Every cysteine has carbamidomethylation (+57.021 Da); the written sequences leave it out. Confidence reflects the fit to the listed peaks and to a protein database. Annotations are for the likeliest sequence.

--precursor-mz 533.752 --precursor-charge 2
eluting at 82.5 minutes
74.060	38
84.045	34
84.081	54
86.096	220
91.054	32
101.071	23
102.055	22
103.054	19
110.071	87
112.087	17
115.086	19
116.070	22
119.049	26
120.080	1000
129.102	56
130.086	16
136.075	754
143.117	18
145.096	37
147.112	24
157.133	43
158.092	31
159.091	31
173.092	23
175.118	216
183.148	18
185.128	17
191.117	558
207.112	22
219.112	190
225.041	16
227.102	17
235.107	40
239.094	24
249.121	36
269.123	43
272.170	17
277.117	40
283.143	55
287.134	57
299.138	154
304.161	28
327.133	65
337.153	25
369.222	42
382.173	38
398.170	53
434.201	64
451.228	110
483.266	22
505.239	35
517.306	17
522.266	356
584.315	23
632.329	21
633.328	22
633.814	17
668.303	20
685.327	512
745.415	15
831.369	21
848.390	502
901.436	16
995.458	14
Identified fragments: 120.080 (imm(F)), 136.075 (imm(Y)), 191.117 (a2), 685.327 (y5), 848.390 (y6), 522.266 (y4), 175.118 (y1), 219.112 (b2), 299.138 (int. YY-CO), 451.228 (y3), 327.133 (int. YY), 434.201 (y3-NH3), 287.134 (y2-NH3), 398.170 (int. YYA), 277.117 (int. FE), 235.107 (int. YA), 382.173 (b3), 249.121 (int. FE-CO), 505.239 (y4-NH3), 84.045 (imm(E-H2O)), 158.092 (y1-NH3), 304.161 (y2), 102.055 (imm(E)), 207.112 (int. YA-CO), 831.369 (y6-NH3), 668.303 (y5-NH3), 112.087 (imm(R-NH3)), 995.458 (y7)
Call: AFYYAFER
Assignment confidence: high
Modified residues: none
Calculated monoisotopic mass: 1065.4920 Da
Intensity explained: 80%
Cleavages seen: 7 of 7
Protein's organism: Mytilus edulis
Precursor neutral mass: 1065.489 Da
Stretches of unproven order: none

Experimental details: Taxonomy: Mytilus edulis. Experimental condition: material: digestive gland mitochondria; extract: phosphoprotein enrichment; treatment: normoxic control. Protease: trypsin. These spectra were measured on Q Exactive.